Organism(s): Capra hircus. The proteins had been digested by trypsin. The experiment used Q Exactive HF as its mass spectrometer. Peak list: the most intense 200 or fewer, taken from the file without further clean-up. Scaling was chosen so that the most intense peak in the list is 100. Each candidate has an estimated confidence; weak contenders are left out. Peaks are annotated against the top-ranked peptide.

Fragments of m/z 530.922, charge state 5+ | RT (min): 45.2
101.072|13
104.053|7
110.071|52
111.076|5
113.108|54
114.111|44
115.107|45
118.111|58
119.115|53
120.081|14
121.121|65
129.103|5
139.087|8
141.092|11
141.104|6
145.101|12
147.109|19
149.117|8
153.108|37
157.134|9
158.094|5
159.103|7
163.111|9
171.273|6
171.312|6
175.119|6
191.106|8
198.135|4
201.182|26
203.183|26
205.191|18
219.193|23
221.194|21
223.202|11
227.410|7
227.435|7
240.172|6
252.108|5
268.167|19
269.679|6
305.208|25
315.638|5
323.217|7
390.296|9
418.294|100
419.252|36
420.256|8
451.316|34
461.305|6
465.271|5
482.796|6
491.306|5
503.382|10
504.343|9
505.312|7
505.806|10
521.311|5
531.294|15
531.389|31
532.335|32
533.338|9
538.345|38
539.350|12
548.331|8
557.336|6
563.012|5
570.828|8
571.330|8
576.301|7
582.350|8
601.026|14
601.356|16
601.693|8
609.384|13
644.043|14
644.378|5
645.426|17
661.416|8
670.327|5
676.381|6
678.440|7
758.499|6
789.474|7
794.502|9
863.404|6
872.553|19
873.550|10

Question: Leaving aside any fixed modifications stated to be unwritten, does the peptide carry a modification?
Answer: Yes. To be listed: an iTRAQ 8-plex tag on the N-terminus, an iTRAQ 8-plex tag on K9 and an iTRAQ 8-plex tag on K15.

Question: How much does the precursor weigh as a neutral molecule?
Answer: In daltons, 2649.574, from (m/z − 1.00728) × 5.

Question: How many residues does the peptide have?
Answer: 15 residues in total.

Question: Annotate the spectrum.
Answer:
  451.316 y1
  538.345 y2
  269.679 y2++
  609.384 y3
  419.252 b1
  645.426 b3
  758.499 b4
  872.553 b5
  505.312 b6++
  570.828 b7++
  601.026 b10+++
  504.343 a2
  661.416 IK[iTRAQ8plex]D internal
  789.474 IK[iTRAQ8plex]DQ internal
  101.072 imm(Q)
  104.053 imm(M)
  110.071 imm(H)
  113.108 reporter ion
  114.111 reporter ion
  115.107 reporter ion
  118.111 reporter ion
  119.115 reporter ion
  121.121 reporter ion
  111.076 imm(H) iso1
  420.256 b1 iso1
  539.350 y2 iso1
  571.330 b7++ iso1
  601.356 b10+++ iso1
  601.693 b10+++ iso2
  873.550 b5 iso1

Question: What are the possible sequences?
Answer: [iTRAQ8plex]-NLLLNHMIK[iTRAQ8plex]DQLASK[iTRAQ8plex], probability 0.99

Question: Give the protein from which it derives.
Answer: Transforming growth factor-beta-induced protein ig-h3 (TGFBI, A0A452DR78), residues 433 to 447.